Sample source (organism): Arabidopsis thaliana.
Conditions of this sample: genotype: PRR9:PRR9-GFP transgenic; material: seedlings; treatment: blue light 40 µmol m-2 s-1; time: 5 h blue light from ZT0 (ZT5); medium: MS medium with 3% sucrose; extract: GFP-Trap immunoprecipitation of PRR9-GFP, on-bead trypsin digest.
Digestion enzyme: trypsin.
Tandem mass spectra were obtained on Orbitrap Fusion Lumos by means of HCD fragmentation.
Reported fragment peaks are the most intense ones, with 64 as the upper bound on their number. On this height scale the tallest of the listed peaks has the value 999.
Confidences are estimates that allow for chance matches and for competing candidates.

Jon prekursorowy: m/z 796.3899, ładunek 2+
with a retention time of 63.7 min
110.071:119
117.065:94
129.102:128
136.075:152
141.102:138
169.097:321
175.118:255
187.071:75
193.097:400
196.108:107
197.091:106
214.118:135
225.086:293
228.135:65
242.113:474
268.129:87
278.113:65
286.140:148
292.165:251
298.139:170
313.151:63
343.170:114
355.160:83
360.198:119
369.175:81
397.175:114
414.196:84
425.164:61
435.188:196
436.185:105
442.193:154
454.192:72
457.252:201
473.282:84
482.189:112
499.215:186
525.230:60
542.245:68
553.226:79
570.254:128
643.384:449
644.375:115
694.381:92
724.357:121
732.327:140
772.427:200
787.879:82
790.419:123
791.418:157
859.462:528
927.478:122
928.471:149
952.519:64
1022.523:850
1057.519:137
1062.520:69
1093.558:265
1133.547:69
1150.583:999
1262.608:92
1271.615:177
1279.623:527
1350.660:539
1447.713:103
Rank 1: (cam)-SPAEGAYSEGLLNAR
Estimated confidence: 50%
Neutral mass: 1590.765 Da
Peak assignments: 175.118 (y1), 360.198 (y3), 473.282 (y4), 643.384 (y6), 772.427 (y7), 859.462 (y8), 1022.523 (y9), 1093.558 (y10), 1150.583 (y11), 1279.623 (y12), 1350.660 (y13), 1447.713 (y14), 724.357 (y14++), 242.113 (b2), 313.151 (b3), 442.193 (b4), 499.215 (b5), 570.254 (b6), 343.170 (y3-NH3), 1133.547 (y11-NH3), 1262.608 (y12-NH3), 117.065 (a1), 214.118 (a2), 414.196 (a4), 787.879 (precursor-NH3++), 141.102 (int. PA-CO), 169.097 (int. PA), 187.071 (int. EG), 228.135 (int. LN), 298.139 (int. PAE), 355.160 (int. PAEG), 136.075 (Y immonium)